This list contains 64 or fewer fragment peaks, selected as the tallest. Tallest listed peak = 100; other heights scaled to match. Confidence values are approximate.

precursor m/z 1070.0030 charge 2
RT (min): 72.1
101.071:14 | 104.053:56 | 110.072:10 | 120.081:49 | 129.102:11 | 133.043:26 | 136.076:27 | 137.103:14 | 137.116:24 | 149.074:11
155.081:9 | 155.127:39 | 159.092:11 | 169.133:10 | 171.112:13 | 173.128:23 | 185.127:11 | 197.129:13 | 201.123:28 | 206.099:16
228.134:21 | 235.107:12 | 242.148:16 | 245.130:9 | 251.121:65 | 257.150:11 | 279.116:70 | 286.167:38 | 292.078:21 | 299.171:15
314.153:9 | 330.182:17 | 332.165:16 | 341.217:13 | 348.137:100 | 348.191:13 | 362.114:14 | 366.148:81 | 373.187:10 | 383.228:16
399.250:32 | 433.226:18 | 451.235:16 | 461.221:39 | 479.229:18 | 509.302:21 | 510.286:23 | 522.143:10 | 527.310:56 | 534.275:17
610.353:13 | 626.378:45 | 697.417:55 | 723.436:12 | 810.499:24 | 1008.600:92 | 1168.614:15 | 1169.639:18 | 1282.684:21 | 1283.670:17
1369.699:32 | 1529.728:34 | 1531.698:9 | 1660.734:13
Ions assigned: y1 +K[Label:13C(6)15N(2)] (155.127), y2 +M (286.167), y3 +L (399.250), y4 +Q (527.310), y5 +V (626.378), y6 +A (697.417), y7 +L (810.499), y9 +PT (1008.600), y11 +NC[Carbamidomethyl] (1282.684), y12 +S (1369.699), y13 +C[Carbamidomethyl] (1529.728), b2 +MF (279.116), b3 +S (366.148), b4 +L (479.229), y1-H2O (137.116), y4-H2O (509.302), y4-NH3 (510.286), b3-H2O (348.137), b4-H2O (461.221), a2 (251.121), a4 (451.235), AV internal (171.112), SL-CO internal (173.128), LA internal (185.127), SL internal (201.123), VQ internal (228.134), FS internal (235.107), QL internal (242.148), LM internal (245.130), MC[Carbamidomethyl] internal (292.078), AVQ internal (299.171), SLM-H2O internal (314.153), FSL-H2O internal (330.182), SLM internal (332.165), VQL internal (341.217), FSL internal (348.191), C[Carbamidomethyl]SN internal (362.114), QLM internal (373.187), PTLA internal (383.228), C[Carbamidomethyl]SNC[Carbamidomethyl] internal (522.143), PTLAVQ internal (610.353), imm(Q) (101.071), imm(M) (104.053), imm(F) (120.081), imm(C(cam)) (133.043)
Peptide candidates: {"MFSLMC[Carbamidomethyl]SNC[Carbamidomethyl]PTLAVQLMK[Label:13C(6)15N(2)]": "99%"}
Error: -1.5 ppm
Share of listed intensity explained: 84%
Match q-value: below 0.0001
Protein: E3 ubiquitin-protein ligase TRIP12 (TRIP12, Q14669)
Species: Homo sapiens

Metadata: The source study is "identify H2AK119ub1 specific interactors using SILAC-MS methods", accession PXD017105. Organism(s): Homo sapiens. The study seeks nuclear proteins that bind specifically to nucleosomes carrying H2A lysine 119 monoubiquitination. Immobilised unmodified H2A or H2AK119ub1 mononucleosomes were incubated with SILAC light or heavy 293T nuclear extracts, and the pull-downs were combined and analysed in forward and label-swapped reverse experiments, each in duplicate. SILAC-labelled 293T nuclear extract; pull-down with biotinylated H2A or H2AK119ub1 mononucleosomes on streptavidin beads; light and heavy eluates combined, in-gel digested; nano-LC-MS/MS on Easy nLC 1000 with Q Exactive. Sample details: strain: HEK293T; material: nuclear extract pull-down; extract: mononucleosome pull-down, in-gel digest; bait: H2AK119ub1 mononucleosome and unmodified H2A mononucleosome mixed. Proteolytic enzyme: trypsin. Fragmentation: HCD; instrument: Q Exactive.